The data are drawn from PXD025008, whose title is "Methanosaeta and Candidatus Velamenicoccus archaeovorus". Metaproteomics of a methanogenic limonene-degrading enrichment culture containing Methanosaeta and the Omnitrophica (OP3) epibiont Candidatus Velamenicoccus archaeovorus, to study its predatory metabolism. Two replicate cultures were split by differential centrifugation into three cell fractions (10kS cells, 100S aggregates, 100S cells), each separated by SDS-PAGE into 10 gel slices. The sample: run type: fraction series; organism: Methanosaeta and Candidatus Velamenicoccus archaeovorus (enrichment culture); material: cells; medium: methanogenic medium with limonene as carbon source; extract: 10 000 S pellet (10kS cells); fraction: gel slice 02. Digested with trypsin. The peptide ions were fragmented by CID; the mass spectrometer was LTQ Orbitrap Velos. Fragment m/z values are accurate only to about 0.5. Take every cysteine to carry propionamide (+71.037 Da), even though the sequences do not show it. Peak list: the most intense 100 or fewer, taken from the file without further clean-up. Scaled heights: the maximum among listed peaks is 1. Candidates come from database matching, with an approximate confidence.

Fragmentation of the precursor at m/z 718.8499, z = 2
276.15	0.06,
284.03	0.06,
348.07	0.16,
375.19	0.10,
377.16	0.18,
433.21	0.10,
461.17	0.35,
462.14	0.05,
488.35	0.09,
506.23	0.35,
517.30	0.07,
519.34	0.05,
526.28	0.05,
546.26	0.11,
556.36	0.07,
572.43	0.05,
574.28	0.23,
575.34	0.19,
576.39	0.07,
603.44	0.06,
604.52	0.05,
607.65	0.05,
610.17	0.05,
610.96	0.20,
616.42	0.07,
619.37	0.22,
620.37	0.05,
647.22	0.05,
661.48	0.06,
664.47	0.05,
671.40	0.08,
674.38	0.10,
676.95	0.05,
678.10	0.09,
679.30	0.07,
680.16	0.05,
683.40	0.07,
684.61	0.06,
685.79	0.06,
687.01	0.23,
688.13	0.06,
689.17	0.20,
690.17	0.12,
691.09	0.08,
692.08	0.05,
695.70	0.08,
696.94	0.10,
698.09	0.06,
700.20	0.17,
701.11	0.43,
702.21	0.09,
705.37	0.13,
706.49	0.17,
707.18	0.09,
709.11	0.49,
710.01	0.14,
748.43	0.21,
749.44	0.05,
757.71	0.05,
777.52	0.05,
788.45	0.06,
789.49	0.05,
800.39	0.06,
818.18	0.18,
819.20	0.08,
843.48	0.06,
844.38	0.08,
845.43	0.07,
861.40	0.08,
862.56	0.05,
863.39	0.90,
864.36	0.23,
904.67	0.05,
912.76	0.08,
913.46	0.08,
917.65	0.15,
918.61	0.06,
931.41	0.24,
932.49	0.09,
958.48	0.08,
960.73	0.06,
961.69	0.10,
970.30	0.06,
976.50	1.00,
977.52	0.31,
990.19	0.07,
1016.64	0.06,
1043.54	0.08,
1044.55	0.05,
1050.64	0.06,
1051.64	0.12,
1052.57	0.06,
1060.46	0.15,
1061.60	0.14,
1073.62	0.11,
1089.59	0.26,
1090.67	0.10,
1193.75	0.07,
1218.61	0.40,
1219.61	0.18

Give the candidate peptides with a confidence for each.
AM(+15.99)EIIDEIETTR (confidence 99%)

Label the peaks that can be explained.
276.15	y2
377.16	y3
506.23	y4
619.37	y5
748.43	y6
863.39	y7
976.50	y8
1089.59	y9
1218.61	y10
683.40	y11++
348.07	b3
461.17	b4
574.28	b5
689.17	b6
931.41	b8
1060.46	b9
958.48	y8-H2O
556.36	b5-H2O
800.39	b7-H2O
913.46	b8-H2O
433.21	a4
546.26	a5
462.14	b4 isotope
620.37	y5 isotope
749.44	y6 isotope
864.36	y7 isotope
932.49	b8 isotope
977.52	y8 isotope
1090.67	y9 isotope
1219.61	y10 isotope

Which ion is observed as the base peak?
That's y8 at m/z 976.50, in other words the last 8 residues (IDEIETTR), charge 1+.

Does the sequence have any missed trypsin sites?
No missed sites.